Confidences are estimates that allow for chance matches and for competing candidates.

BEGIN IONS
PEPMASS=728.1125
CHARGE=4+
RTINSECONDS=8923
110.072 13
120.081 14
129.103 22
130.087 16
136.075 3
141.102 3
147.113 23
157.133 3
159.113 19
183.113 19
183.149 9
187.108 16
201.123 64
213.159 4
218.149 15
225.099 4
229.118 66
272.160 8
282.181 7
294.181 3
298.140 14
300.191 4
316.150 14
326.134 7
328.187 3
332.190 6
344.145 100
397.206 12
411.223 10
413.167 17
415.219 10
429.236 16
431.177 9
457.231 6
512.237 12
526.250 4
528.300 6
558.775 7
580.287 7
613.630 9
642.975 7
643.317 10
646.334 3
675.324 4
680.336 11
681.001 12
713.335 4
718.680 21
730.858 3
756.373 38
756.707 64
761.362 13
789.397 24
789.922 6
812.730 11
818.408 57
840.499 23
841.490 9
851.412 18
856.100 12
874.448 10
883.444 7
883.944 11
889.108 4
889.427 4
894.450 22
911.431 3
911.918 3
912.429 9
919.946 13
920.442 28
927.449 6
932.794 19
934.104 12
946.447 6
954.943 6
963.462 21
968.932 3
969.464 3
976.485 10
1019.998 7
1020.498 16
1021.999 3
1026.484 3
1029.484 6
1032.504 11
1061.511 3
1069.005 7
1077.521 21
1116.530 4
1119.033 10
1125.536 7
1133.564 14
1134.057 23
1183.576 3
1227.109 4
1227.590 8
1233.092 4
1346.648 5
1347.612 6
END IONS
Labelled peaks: 147.113 -> y1 +K, 218.149 -> y2 +A, 332.190 -> y3 +N, 1116.530 -> y9, 558.775 -> y9^2, 1346.648 -> y11 +TE, 851.412 -> y14^2 +NQL, 919.946 -> y15^2 +H, 613.630 -> y15^3, 963.462 -> y16^2 +S, 1019.998 -> y17^2 +L, 680.336 -> y17^3, 1077.521 -> y18^2 +D, 718.680 -> y18^3, 1134.057 -> y19^2 +L, 756.373 -> y19^3, 1183.576 -> y20^2 +V, 789.397 -> y20^3, 1227.109 -> y21^2 +S, 818.408 -> y21^3, 856.100 -> y22^3 +L, 894.450 -> y23^3 +D, 932.794 -> y24^3 +D, 229.118 -> b2 +LD, 344.145 -> b3 +D, 457.231 -> b4 +L, 129.103 -> y1-H2O, 130.087 -> y1-NH3, 1227.590 -> y10-H2O, 911.431 -> y15-NH3^2, 954.943 -> y16-NH3^2, 1069.005 -> y18-NH3^2, 1125.536 -> y19-NH3^2, 326.134 -> b3-H2O, 526.250 -> b5-H2O, 201.123 -> a2, 316.150 -> a3, 429.236 -> a4, 159.113 -> internal SV-CO, 187.108 -> internal SV, 213.159 -> internal VL, 225.099 -> internal SH, 282.181 -> internal LSV-H2O, 300.191 -> internal LSV, 328.187 -> internal VLD, 415.219 -> internal DLSV, 431.177 -> internal DDLS, 110.072 -> imm(H), 756.707 -> y19^3 iso1, 920.442 -> y15^2 iso1, 1020.498 -> y17^2 iso1
Proposed peptides:
1) LDDLSVLDLSHNQLTEC(cam)PRELENAK 99%
Modifications: carbamidomethylation on C17 | Explained intensity: 70% | Bonds covered: 16 of 24 | Protein's organism: Homo sapiens

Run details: Species sampled: Homo sapiens. Proteins were proteolysed with trypsin. Fragmentation | HCD.